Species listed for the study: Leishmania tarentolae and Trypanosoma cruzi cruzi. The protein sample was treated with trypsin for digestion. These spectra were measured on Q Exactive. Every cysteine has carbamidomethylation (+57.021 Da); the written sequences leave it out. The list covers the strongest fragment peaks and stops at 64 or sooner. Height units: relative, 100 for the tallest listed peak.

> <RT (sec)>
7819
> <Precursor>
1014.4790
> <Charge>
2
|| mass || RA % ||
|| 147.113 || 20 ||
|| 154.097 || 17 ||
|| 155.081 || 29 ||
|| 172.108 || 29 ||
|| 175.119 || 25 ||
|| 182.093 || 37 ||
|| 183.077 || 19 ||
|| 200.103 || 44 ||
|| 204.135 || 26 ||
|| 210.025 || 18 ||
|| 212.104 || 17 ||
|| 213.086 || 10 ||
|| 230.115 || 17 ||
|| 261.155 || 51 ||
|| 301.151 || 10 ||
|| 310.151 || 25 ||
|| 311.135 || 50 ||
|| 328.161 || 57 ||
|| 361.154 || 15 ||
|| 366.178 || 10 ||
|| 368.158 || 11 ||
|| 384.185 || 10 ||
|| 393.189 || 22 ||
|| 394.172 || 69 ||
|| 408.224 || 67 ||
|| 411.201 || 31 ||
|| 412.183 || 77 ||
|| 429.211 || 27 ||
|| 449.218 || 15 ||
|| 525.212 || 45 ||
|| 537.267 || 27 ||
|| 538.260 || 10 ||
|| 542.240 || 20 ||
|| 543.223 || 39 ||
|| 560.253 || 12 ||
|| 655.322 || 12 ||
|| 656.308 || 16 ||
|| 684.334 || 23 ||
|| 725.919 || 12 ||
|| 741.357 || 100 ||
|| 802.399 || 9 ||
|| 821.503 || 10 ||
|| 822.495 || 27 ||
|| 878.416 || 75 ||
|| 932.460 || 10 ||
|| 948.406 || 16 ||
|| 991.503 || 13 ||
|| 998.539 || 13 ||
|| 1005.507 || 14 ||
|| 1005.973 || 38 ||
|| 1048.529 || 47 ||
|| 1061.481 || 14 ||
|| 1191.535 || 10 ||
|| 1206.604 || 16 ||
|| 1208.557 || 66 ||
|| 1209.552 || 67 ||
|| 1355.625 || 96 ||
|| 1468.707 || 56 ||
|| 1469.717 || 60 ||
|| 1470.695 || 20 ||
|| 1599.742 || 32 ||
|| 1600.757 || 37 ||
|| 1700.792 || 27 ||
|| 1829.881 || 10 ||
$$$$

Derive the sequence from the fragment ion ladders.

A neutral mass of 2026.943 Da follows from the precursor at m/z 1014.4790 with charge 2+.

y series, read from the C-terminus, starting from water plus a proton (19.018):
y1 147.113: +128.095 = K
y2 204.135: +57.022 = G
y3 261.155: +57.020 = G
y4 408.224: +147.069 = F
y5 537.267: +129.043 = E
y6 684.334: +147.067 = F
y7 741.357: +57.023 = G
y8 878.416: +137.059 = H
y9 991.503: +113.087 = L/I
y10 1048.529: +57.026 = G
y11 1208.557: +160.028 = C(+57.02)
y12 1355.625: +147.068 = F
y13 1468.707: +113.082 = L/I
y14 1599.742: +131.035 = M
y15 1700.792: +101.050 = T
From the final y ion to the full peptide (MH+): 327.16 = a gap, not read here

b series, read from the N-terminus, starting from a proton (1.007):
b2 200.103: +199.096 = maybe A + Q; order not shown
b3 328.161: +128.058 = Q
b4 429.211: +101.050 = T
b5 560.253: +131.042 = M

From these steps alone: [gap 199.096]QTMLFCGLHGFEFGGK. Read L as L or I.

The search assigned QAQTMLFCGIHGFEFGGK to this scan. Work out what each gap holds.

199.096: QA, 199.096 by calculation
Whole peptide: calculated 2026.939 Da, measured 2026.943.

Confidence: 99%
Annotation:
147.113  y1
204.135  y2
261.155  y3
408.224  y4
537.267  y5
684.334  y6
741.357  y7
878.416  y8
991.503  y9
1048.529  y10
1208.557  y11
1355.625  y12
1468.707  y13
1599.742  y14
1700.792  y15
200.103  b2
328.161  b3
429.211  b4
560.253  b5
1191.535  y11-NH3
182.093  b2-H2O
183.077  b2-NH3
310.151  b3-H2O
311.135  b3-NH3
411.201  b4-H2O
412.183  b4-NH3
542.240  b5-H2O
543.223  b5-NH3
655.322  b6-H2O
656.308  b6-NH3
802.399  b7-H2O
172.108  a2
1005.973  p-NH3++
212.104  internal QT-H2O
230.115  internal QT
301.151  internal AQT
361.154  internal QTM
1209.552  y11 13C
1469.717  y13 13C
1600.757  y14 13C